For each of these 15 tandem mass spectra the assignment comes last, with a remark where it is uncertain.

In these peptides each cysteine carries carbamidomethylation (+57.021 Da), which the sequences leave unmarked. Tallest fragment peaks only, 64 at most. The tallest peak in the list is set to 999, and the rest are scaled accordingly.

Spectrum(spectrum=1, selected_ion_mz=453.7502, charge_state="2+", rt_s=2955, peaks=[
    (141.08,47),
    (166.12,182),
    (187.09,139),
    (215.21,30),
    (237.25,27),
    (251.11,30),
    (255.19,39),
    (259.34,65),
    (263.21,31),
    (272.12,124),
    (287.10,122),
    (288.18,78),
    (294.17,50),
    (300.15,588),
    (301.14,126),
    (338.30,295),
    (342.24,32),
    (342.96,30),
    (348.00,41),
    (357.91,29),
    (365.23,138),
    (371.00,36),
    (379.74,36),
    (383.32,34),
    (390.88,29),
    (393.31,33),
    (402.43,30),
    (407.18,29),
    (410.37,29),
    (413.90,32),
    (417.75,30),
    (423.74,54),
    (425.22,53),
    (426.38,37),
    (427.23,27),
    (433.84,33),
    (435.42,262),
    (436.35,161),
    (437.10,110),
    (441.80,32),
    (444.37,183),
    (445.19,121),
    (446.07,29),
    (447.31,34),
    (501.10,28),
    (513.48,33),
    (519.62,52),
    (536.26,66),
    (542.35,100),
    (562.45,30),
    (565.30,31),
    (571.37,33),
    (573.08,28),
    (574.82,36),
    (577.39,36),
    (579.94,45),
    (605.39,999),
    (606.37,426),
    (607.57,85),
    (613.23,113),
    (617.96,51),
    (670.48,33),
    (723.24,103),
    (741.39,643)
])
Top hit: EVLLSAGAF (possible) or EVILSAGAF (possible)
The sequence fits with Ile and with Leu.
Matched peaks for the first candidate:
b8	741.39
y1	166.12
y4	365.23
b6	613.23
b5	542.35
y3	294.17
b7	670.48
b3	342.24
y6	565.30
y2	237.25

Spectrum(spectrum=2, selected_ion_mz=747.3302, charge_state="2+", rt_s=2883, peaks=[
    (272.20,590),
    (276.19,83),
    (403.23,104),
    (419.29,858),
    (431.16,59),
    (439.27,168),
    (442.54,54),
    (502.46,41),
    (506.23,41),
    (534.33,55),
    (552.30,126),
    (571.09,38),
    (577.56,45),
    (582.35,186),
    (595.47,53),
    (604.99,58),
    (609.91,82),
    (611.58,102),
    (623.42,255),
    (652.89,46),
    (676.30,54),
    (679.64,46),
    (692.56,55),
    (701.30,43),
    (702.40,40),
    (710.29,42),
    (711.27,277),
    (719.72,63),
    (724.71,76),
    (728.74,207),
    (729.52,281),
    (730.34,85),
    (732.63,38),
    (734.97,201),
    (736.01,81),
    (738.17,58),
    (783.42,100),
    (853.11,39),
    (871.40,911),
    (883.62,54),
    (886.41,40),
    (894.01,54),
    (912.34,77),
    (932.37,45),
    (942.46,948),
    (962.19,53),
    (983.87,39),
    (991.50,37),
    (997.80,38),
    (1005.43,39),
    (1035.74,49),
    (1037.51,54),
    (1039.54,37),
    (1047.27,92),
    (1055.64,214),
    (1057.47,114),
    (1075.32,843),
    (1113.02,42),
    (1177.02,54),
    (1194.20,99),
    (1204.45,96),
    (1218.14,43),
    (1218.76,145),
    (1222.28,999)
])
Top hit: GW(diox)YLACEYFPR (probable)
Matched peaks:
b9	1222.28
y7	942.46
y6	871.40
y3	419.29
b8	1075.32
y2	272.20
y5	711.27
b5	623.42
y8	1055.64
y4	582.35
b3	439.27
y9	1218.76
b4	552.30
b8-H2O	1057.47
b6	783.42
b9-H2O	1204.45
b2	276.19
y9 2+	609.91
b7	912.34
b4-H2O	534.33
y8-H2O	1037.51

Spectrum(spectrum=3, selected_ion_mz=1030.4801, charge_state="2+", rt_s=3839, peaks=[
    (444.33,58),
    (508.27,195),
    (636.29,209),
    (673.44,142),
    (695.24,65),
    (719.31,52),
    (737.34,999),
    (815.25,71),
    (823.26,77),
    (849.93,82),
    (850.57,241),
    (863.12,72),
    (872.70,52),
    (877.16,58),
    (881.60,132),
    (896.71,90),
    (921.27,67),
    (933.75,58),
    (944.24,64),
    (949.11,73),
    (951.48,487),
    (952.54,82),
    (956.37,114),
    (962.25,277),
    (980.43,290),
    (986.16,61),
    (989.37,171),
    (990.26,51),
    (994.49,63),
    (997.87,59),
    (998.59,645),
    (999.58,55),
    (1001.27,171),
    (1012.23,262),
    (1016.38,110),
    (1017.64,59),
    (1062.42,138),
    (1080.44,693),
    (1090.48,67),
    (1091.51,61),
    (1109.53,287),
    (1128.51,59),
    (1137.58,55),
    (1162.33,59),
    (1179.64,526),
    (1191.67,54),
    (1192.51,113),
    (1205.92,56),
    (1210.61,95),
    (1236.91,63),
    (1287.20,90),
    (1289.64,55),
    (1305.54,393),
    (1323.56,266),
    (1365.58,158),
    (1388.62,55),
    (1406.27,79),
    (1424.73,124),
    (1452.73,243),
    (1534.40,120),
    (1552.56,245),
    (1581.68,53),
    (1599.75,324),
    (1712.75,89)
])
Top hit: MSLIM(diox)SWVETITQEM(ox)GR (likely) or M(diox)SLIMSWVETITQEM(ox)GR (unlikely)
Too few site-determining ions to place the modification firmly.
Matched peaks for the first candidate:
y6	737.34
y9	1080.44
y10	1179.64
y8	951.48
b11-H2O	1305.54
b8	980.43
b9	1109.53
b11	1323.56
b13	1552.56
y12	1452.73
y7	850.57
y5	636.29
y4	508.27
y11	1365.58
y9-H2O	1062.42
b7	881.60
b12	1424.73
b10-H2O	1192.51
b10	1210.61
y8 iso1	952.54
b6	695.24
y6-H2O	719.31

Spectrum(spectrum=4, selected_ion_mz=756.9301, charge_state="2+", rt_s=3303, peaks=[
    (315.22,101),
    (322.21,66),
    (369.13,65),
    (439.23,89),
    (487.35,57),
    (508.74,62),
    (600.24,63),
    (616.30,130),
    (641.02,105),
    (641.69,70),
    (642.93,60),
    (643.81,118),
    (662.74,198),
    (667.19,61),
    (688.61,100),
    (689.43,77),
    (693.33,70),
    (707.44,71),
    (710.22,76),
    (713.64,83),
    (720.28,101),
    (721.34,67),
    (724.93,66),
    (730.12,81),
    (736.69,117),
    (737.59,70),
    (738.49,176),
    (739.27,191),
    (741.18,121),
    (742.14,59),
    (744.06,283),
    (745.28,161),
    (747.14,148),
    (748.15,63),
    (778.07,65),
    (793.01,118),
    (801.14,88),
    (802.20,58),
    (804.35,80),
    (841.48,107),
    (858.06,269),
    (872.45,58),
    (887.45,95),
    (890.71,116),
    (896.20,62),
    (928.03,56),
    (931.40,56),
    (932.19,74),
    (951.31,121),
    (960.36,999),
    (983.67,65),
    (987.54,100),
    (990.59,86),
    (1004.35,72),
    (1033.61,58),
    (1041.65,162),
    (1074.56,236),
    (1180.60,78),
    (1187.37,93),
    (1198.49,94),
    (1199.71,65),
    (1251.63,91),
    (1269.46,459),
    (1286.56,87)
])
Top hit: no reliable match

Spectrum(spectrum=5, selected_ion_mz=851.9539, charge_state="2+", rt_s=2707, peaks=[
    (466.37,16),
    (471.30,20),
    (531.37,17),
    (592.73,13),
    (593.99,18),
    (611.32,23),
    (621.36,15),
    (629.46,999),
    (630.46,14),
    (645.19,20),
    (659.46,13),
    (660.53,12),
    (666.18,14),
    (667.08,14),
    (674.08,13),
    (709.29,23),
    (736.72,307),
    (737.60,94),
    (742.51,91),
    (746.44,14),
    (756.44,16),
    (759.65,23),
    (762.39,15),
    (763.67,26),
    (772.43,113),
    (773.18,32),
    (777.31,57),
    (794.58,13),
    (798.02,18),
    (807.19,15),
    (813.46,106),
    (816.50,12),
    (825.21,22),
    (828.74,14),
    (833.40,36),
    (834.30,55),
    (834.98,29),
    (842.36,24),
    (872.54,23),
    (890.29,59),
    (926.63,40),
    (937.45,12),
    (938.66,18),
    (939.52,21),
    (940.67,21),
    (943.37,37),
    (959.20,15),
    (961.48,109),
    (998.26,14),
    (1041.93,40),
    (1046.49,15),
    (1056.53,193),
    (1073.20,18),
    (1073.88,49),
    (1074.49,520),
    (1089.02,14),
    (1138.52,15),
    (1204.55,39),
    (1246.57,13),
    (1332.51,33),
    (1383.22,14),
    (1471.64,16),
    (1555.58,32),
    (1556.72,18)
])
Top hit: GLGE(me)QYDIAIPSGQLK (likely)
Matched peaks:
y6	629.46
b10	1074.49
b10-H2O	1056.53
b9	961.48
y8	813.46
y7	742.51
b8	890.29
b7	777.31
y9	926.63
y11	1204.55
b9-H2O	943.37
y12	1332.51
b8-H2O	872.54
y6-H2O	611.32
b6-NH3	645.19
a5	471.30
y6 iso1	630.46

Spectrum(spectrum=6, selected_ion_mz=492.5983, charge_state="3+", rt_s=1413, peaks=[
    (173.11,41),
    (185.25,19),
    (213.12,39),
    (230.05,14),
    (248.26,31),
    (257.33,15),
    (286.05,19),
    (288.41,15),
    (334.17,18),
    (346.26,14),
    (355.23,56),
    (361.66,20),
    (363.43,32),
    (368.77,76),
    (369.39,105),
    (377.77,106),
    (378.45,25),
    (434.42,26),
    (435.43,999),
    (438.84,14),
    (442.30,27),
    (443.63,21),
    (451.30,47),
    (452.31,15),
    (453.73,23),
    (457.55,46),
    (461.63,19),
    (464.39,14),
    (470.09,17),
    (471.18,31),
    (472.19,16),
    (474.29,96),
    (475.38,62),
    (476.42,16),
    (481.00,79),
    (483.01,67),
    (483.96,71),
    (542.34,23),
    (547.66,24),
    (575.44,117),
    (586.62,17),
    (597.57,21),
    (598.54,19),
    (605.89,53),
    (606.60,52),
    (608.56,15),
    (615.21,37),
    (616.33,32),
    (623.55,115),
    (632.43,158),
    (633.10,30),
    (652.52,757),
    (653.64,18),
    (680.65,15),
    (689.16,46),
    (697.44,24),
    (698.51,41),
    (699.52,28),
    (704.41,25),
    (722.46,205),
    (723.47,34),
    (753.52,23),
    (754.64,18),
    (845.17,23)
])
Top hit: VLKN(deam)NPSFTPETK (possible) or VLKNN(deam)PSFTPETK (possible)
Too few site-determining ions to place the modification firmly.
Matched peaks for the first candidate:
y6	722.46
y11 2+	632.43
y5	575.44
y11-H2O 2+	623.55
b7 2+	377.77
y4	474.29
b8 2+	451.30
b2	213.12
y6 iso1	723.47
y2	248.26

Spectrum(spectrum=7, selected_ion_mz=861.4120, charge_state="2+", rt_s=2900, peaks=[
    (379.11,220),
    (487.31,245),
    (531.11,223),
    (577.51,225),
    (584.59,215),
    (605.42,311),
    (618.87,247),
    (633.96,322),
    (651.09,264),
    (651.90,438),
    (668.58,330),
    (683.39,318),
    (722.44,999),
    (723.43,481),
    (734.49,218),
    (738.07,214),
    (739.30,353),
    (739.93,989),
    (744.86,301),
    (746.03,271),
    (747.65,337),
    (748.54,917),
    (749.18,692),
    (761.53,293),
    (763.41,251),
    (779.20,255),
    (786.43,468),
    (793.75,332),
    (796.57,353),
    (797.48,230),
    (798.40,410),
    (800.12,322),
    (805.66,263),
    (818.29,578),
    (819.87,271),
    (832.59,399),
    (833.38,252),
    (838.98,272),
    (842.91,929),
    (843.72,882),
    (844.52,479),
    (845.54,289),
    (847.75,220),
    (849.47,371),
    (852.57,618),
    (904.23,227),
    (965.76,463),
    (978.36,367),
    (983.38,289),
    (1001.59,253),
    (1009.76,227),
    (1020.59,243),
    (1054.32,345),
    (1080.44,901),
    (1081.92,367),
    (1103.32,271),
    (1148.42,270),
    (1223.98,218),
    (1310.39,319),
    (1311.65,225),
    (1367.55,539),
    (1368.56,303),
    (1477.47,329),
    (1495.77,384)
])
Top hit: IIQGN(deam)DDGWAELYAR (probable)
Matched peaks:
y6	722.44
y13 2+	748.54
y9	1080.44
parent-H2O 2+	852.57
y12	1367.55
y6 iso1	723.43
y8	965.76
y13	1495.77
y11	1310.39
y12 iso1	1368.56
b9-NH3	983.38

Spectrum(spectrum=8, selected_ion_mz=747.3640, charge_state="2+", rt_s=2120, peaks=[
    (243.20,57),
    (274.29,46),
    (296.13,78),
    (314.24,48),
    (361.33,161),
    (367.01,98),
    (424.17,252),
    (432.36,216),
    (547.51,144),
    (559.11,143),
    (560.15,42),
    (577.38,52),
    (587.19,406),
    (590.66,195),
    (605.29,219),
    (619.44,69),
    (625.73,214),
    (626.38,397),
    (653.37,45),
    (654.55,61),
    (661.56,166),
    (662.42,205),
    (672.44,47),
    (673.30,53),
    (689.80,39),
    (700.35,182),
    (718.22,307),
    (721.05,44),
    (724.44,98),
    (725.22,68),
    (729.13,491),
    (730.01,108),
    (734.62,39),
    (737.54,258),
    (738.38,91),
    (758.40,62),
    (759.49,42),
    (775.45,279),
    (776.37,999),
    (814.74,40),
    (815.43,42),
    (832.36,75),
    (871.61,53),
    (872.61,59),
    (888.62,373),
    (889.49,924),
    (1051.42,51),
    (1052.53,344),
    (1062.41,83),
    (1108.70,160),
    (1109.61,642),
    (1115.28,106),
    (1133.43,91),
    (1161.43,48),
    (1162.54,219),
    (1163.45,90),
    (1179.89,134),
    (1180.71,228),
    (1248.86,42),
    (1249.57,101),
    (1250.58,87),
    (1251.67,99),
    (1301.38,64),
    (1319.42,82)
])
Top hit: ELAAGYLNN(deam)DASVR (probable) or ELAAGYLN(deam)NDASVR (unlikely)
Too few site-determining ions to place the modification firmly.
Matched peaks for the first candidate:
y7	776.37
y8	889.49
y10	1109.61
b6-H2O	587.19
y12 2+	626.38
y9	1052.53
b7	718.22
b5-H2O	424.17
y11	1180.71
y11-H2O	1162.54
b6	605.29
y4	432.36
y6	662.42
b7-H2O	700.35
y3	361.33
y5	547.51
y12	1251.67
b11	1133.43
y11-H2O iso1	1163.45
b10	1062.41
b3-H2O	296.13
b8	832.36
y7-H2O	758.40
y8-NH3	872.61
b2	243.20
y8-H2O	871.61
a6	577.38
b3	314.24
y2	274.29
b8-NH3	815.43

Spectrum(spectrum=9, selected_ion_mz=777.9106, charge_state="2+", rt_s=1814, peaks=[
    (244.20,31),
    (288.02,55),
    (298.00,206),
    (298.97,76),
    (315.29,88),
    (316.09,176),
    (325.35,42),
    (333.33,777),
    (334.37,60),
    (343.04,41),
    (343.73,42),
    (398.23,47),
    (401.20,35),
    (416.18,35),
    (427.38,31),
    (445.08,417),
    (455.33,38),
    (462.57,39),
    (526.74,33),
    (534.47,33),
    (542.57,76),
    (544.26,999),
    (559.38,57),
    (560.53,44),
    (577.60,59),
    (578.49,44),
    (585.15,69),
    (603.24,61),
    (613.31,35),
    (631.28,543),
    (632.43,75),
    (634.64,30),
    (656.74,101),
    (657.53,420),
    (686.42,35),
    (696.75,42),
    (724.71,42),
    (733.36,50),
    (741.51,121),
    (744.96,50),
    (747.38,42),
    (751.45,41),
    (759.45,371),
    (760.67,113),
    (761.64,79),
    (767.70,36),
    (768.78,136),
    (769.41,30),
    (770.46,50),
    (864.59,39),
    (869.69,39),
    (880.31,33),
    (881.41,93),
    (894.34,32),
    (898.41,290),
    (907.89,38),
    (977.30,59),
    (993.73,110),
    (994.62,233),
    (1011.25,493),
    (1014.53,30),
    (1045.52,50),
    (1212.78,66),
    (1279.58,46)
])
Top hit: NEVSQQVILPGNQ(deam)K (unlikely) or NEVSQQVILPGN(deam)QK (unlikely)
Too few site-determining ions to place the modification firmly.
Matched peaks for the first candidate:
y5	544.26
b9	1011.25
y6	657.53
b8	898.41
b9-NH3	994.62
parent-H2O 2+	768.78
b9-H2O	993.73
y12 2+	656.74
b8-NH3	881.41
a3	315.29
y11	1212.78
y7	770.46
b12	1279.58
b3	343.04
b6	686.42
b8-H2O	880.31
b2	244.20

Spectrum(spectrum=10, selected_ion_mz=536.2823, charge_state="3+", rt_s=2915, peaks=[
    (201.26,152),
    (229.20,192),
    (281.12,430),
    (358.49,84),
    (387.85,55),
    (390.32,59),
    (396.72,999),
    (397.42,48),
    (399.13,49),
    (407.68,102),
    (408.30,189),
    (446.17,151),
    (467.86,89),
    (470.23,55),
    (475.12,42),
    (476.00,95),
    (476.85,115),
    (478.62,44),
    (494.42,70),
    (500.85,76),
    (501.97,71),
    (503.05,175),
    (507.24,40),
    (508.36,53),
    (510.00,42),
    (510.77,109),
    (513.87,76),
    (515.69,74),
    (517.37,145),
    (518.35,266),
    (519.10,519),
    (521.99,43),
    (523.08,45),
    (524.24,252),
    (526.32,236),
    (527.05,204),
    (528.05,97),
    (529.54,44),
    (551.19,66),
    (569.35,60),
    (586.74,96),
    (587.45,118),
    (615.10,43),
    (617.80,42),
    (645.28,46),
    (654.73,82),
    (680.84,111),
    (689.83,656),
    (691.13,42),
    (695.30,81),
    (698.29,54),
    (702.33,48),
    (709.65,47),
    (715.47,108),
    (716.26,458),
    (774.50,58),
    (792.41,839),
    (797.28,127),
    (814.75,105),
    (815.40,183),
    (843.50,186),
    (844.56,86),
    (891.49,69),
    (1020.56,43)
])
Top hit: DIASTVQ(deam)VPSNSLFK (confident)
Matched peaks:
y7 2+	396.72
y7	792.41
y13 2+	689.83
b7	716.26
b2	229.20
b8 2+	408.30
b8	815.40
a2	201.26
y8 2+	446.17
b6	587.45
y13-H2O 2+	680.84
y9 2+	510.77
b7 2+	358.49
y12 2+	654.73
y6	695.30
y4	494.42
y8	891.49
b6-H2O	569.35
y3-NH3	390.32
b5-H2O	470.23
b7-H2O	698.29
y9	1020.56

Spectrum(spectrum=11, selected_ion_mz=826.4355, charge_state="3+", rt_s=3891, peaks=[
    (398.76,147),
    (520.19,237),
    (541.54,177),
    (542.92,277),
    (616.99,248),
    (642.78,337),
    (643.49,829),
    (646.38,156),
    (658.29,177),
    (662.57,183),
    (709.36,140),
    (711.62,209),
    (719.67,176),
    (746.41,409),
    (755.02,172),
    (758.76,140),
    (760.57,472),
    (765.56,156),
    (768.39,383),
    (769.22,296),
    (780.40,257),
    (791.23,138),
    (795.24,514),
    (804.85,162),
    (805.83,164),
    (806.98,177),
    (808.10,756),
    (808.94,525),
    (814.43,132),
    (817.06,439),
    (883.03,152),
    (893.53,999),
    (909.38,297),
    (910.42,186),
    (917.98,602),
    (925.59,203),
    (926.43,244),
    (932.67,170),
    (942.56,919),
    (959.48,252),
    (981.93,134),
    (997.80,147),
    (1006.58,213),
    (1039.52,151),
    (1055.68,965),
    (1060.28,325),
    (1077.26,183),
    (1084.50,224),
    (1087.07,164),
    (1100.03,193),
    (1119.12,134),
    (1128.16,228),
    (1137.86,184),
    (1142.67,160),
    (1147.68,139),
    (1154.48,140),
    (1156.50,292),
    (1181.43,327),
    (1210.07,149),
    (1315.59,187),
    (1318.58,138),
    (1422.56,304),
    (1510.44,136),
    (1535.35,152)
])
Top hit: VDESVIPAVEGGGIVIPNPNPLSGF (probable)
Matched peaks:
y10	1055.68
y9	942.56
b6	643.49
b17-H2O 2+	808.10
b17 2+	817.06
b16 2+	768.39
y5	520.19
b23 2+	1128.16
y9-NH3	925.59
b14 2+	662.57
b10	1039.52
y11	1154.48
b24-H2O 2+	1147.68
b23-H2O 2+	1119.12

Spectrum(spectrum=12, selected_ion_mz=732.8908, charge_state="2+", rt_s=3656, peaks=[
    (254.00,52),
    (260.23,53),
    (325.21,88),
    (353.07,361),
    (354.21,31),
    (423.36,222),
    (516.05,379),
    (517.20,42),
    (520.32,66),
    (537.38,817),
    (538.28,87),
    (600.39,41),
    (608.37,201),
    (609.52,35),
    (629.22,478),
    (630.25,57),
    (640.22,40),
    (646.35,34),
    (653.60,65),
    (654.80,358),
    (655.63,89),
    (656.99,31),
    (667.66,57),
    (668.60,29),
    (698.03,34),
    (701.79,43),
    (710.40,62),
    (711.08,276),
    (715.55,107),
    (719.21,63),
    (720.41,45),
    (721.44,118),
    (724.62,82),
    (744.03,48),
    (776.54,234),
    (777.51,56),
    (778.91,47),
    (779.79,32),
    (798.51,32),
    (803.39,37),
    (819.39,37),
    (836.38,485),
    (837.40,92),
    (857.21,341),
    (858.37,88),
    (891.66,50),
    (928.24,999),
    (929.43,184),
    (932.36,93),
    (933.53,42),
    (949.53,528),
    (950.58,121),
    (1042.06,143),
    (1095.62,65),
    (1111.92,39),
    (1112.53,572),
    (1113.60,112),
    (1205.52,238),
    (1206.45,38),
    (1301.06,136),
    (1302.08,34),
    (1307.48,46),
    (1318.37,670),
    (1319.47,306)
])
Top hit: (fo)-QPVYIDLANYIK (probable)
Matched peaks:
b8	928.24
y4	537.38
b11	1318.37
y9	1112.53
y8	949.53
y7	836.38
b5	629.22
b4	516.05
b3	353.07
y11 2+	654.80
b7	857.21
b11 iso1	1319.47
b10	1205.52
y3	423.36
y5	608.37
b8 iso1	929.43
y8 iso1	950.58
y6	721.44
y9 iso1	1113.60
y8-NH3	932.36
y7 iso1	837.40
a3	325.21
b7 iso1	858.37
y4 iso1	538.28
y4-NH3	520.32
y9-NH3	1095.62
b5 iso1	630.25
y2	260.23
b2	254.00
b4 iso1	517.20
y8-NH3 iso1	933.53
b10 iso1	1206.45
y7-NH3	819.39
y5 iso1	609.52
b3 iso1	354.21

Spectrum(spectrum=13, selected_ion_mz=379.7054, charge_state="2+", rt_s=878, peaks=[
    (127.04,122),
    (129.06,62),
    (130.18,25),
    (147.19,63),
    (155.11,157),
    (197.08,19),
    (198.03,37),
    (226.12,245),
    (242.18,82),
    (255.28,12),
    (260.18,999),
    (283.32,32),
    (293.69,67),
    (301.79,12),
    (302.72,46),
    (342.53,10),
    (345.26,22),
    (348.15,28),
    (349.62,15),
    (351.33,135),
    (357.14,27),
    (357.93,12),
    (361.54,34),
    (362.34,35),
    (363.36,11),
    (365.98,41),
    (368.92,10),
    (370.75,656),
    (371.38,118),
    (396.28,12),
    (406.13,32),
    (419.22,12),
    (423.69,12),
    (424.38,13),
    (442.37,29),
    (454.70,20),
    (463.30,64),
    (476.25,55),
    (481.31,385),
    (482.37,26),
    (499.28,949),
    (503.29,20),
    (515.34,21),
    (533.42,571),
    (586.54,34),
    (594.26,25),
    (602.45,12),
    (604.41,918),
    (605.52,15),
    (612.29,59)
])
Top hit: GPAGTDIK (confident)
Matched peaks:
y2	260.18
b6	499.28
y6	604.41
parent-H2O 2+	370.75
y5	533.42
b6-H2O	481.31
b3	226.12
b2	155.11
y7 2+	351.33
a2	127.04
y2-H2O	242.18
y1	147.19
y1-H2O	129.06
b7	612.29
y4	476.25
y6 2+	302.72
b4	283.32
b6-H2O iso1	482.37
b7-H2O	594.26
y5-H2O	515.34
y6 iso1	605.52

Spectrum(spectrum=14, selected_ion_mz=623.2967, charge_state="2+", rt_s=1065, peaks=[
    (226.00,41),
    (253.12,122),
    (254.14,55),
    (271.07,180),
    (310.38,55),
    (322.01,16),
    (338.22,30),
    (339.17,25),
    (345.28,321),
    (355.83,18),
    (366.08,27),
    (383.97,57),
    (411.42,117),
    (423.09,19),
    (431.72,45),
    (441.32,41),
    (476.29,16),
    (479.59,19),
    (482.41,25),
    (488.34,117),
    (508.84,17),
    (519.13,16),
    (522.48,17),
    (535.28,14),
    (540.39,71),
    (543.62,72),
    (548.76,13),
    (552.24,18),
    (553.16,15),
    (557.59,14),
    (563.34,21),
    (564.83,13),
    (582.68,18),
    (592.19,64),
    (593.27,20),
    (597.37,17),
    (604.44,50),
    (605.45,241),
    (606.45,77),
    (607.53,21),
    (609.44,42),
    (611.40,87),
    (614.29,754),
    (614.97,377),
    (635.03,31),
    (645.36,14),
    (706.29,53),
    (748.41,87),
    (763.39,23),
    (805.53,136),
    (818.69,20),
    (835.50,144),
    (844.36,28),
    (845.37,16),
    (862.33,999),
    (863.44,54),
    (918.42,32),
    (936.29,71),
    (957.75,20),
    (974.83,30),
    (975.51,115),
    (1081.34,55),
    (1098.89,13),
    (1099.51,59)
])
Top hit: (fo)-NQIGGHAETYK (probable)
Matched peaks:
y8	862.33
parent-H2O 2+	614.29
b2	271.07
b8	835.50
y7	805.53
b2-H2O	253.12
y3	411.42
y9 2+	488.34
y9	975.51
y5	611.40
y6	748.41
y4	540.39
b9	936.29
b10	1099.51
y2	310.38
y8 iso1	863.44
b7	706.29
y8 2+	431.72
b4	441.32
b9-H2O	918.42
y8-H2O	844.36

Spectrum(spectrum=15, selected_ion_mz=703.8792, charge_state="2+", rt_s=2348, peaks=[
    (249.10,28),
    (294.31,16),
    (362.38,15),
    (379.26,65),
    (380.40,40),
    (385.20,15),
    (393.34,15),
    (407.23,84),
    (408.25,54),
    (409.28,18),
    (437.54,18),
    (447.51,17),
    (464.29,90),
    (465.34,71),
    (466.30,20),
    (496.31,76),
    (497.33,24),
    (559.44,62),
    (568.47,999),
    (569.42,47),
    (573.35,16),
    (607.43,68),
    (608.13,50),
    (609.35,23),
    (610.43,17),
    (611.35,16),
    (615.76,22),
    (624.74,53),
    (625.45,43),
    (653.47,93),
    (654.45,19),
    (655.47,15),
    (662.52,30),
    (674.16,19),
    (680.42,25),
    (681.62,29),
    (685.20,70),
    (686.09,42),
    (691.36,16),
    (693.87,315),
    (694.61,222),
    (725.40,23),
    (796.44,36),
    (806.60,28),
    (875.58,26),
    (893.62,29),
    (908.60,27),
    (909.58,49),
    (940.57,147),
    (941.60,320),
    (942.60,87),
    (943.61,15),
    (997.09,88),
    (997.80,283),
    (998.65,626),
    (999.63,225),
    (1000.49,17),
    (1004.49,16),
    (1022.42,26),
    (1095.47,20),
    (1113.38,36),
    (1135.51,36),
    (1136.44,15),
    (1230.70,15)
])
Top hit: SAILQ(deam)SGSPTAVFK (confident)
Matched peaks:
y11 2+	568.47
parent-H2O 2+	694.61
y4	464.29
b5-H2O	496.31
b12	1113.38
y11	1135.51
y6	662.52
y9	893.62
y8	806.60
y9-H2O	875.58
y10	1022.42
b12-H2O	1095.47
y11 iso1	1136.44

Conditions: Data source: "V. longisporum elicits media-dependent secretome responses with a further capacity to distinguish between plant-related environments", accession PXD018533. The sample originates from Verticillium longisporum. Sample conditions: strain: Vl43; material: culture supernatant (exoproteome); medium: simulated xylem medium; time: 4 days in test medium after 4 days pre-culture. The enzyme used for digestion was trypsin. Recorded with CID fragmentation (instrument: LTQ Orbitrap Velos). Expect fragment mass errors of up to 0.5 m/z.